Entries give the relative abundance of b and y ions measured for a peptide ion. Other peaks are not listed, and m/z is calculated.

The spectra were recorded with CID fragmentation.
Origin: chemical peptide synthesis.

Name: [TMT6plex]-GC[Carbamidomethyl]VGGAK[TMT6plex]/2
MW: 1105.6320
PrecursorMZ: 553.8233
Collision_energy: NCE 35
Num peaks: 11
281.182 2 y4++
287.192 18 b1
376.276 72 y1
447.313 83 y2
504.334 68 y3
546.291 50 b3
561.356 100 y4
603.312 23 b4
660.334 64 b5
731.371 33 b6
820.455 26 y6

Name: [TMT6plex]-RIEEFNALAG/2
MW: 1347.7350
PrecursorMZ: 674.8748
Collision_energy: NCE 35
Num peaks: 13
386.271 1 b1
452.758 1 b5++
509.780 31 b6++
545.298 100 b7++
592.309 1 y6
601.840 77 b8++
628.398 7 b3
637.359 91 b9++
757.441 3 b4
904.509 2 b5
1018.552 4 b6
1089.589 13 b7
1202.673 3 b8

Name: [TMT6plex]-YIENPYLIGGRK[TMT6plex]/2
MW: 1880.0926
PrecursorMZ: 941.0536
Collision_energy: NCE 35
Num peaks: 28
376.276 42 y1
393.234 32 b1
506.318 36 b2
518.329 1 y7++
532.377 5 y2
566.856 13 y8++
589.398 19 y3
623.877 33 y9++
635.360 86 b3
646.420 59 y4
688.398 10 y10++
744.940 19 y11++
749.403 100 b4
753.419 35 b11++
759.504 29 y5
846.456 16 b5
872.588 16 y6
1009.519 13 b6
1035.651 7 y7
1122.603 35 b7
1132.704 95 y8
1235.687 45 b8
1246.747 86 y9
1292.709 3 b9
1349.730 3 b10
1375.790 40 y10
1488.874 44 y11
1505.831 39 b11

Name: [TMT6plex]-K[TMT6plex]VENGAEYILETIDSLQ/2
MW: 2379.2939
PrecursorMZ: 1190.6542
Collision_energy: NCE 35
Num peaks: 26
587.428 5 b1
675.377 26 b8++
676.351 5 y6
686.497 3 b2
731.919 35 b9++
788.461 25 b10++
805.394 2 y7
815.539 7 b3
852.982 41 b11++
903.506 31 b12++
918.478 3 y8
929.582 6 b4
960.048 8 b13++
986.604 3 b5
1017.562 100 b14++
1031.562 2 y9
1057.641 10 b6
1061.078 46 b15++
1117.620 19 b16++
1323.668 1 y11
1349.747 9 b8
1451.726 1 y13
1462.831 18 b9
1575.915 10 b10
1704.957 9 b11
1806.005 2 b12

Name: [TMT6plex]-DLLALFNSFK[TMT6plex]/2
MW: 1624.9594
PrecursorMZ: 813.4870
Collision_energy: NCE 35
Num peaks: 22
345.197 32 b1
376.276 76 y1
458.281 16 b2
492.789 3 y6++
523.344 21 y2
528.308 24 y7++
571.365 71 b3
584.850 10 y8++
610.376 29 y3
641.392 100 y9++
642.402 61 b4
724.419 18 y4
755.486 77 b5
871.488 56 y5
902.555 26 b6
984.572 35 y6
1016.598 10 b7
1055.609 56 y7
1103.630 10 b8
1168.693 21 y8
1250.698 18 b9
1281.777 15 y9

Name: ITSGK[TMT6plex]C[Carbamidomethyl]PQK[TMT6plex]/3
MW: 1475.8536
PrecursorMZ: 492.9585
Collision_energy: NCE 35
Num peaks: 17
215.139 9 b2
301.197 77 y3++
302.171 6 b3
359.193 14 b4
376.276 34 y1
381.212 23 y4++
438.744 100 b6++
504.334 11 y2
551.300 17 b8++
559.841 20 y5++
588.352 31 y6++
601.387 100 y3
631.868 83 y7++
682.392 9 y8++
716.450 11 b5
761.418 9 y4
876.481 11 b6

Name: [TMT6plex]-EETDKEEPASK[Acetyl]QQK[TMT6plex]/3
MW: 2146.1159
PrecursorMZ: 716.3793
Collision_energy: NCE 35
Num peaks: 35
316.700 3 y3++
359.213 5 b1
376.276 36 y1
401.753 4 y4++
416.716 5 b5++
445.269 12 y5++
480.787 3 y6++
488.255 7 b2
504.334 33 y2
529.314 100 y7++
545.759 10 b7++
589.303 6 b3
593.835 5 y8++
594.285 9 b8++
629.804 18 b9++
632.393 44 y3
658.356 6 y9++
673.320 32 b10++
704.330 30 b4
758.372 20 b11++
802.498 13 y4
822.402 22 b12++
830.441 7 y12++
832.425 7 b5
886.431 13 b13++
889.530 20 y5
894.962 3 y13++
960.568 8 y6
961.468 12 b6
1057.620 21 y7
1090.510 26 b7
1186.663 2 y8
1187.563 1 b8
1258.600 8 b9
1345.632 2 b10

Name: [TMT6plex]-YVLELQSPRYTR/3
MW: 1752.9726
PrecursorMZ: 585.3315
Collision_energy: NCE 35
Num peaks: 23
175.119 4 y1
276.167 2 y2
346.696 9 y5++
390.212 6 y6++
393.234 13 b1
439.230 12 y3
454.241 2 y7++
492.302 21 b2
510.783 83 y8++
575.304 19 y9++
595.331 2 y4
605.386 27 b3
631.846 19 y10++
658.382 5 b9++
681.380 29 y11++
692.384 3 y5
734.429 100 b4
739.914 1 b10++
779.416 4 y6
790.438 35 b11++
847.513 17 b5
975.571 4 b6
1062.603 2 b7

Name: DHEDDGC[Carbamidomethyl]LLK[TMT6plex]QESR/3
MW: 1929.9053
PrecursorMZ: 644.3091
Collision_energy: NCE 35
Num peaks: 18
253.093 20 b2
262.151 9 y2
382.136 9 b3
438.759 9 y5++
495.301 7 y6++
497.163 7 b4
519.252 2 y4
551.843 4 y7++
612.190 28 b5
631.858 7 y8++
660.369 37 y9++
706.838 4 b10++
717.882 20 y10++
770.867 2 b11++
775.396 50 y11++
835.388 15 b12++
839.917 100 y12++
878.904 2 b13++